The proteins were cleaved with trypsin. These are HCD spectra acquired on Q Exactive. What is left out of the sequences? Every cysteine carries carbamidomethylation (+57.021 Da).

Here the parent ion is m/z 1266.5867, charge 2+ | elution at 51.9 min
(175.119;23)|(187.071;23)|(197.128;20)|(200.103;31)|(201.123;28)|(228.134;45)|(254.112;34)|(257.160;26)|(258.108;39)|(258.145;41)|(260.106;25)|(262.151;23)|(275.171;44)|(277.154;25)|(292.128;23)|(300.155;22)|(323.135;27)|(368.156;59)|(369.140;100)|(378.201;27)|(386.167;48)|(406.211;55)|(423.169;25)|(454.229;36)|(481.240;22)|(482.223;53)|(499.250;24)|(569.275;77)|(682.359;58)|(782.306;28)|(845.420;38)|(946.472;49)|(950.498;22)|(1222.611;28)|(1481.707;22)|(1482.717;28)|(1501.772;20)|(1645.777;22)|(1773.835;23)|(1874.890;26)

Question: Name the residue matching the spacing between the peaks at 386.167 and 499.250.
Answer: Observed difference: 113.083. Matching residue: leucine or isoleucine (L/I). Residue mass: 113.084.

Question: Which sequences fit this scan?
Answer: QAADLCTGAYMQYITYLYMQK, 99%

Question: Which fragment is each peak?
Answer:
- y2, 275.17
- y3, 406.21
- y4, 569.28
- y5, 682.36
- y6, 845.42
- y7, 946.47
- y9, 1222.61
- y11, 1481.71
- b2, 200.10
- b4, 386.17
- b5, 499.25
- y2-H2O, 257.16
- y2-NH3, 258.15
- b3-NH3, 254.11
- b4-H2O, 368.16
- b4-NH3, 369.14
- b5-H2O, 481.24
- b5-NH3, 482.22
- int. AD, 187.07
- int. AAD, 258.11
- int. MQ, 260.11
- int. YI, 277.15
- int. QY, 292.13
- int. ADL, 300.16
- int. YIT, 378.20
- int. YMQ, 423.17
- y11 iso1, 1482.72

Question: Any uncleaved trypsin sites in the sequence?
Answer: The peptide contains none.

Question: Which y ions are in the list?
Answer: y2, y3, y4, y5, y6, y7, y9 and y11.

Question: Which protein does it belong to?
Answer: Aminotransferase, class I (COPRO5265_0556, B5Y814, Coprothermobacter proteolyticus), residues 270 to 290.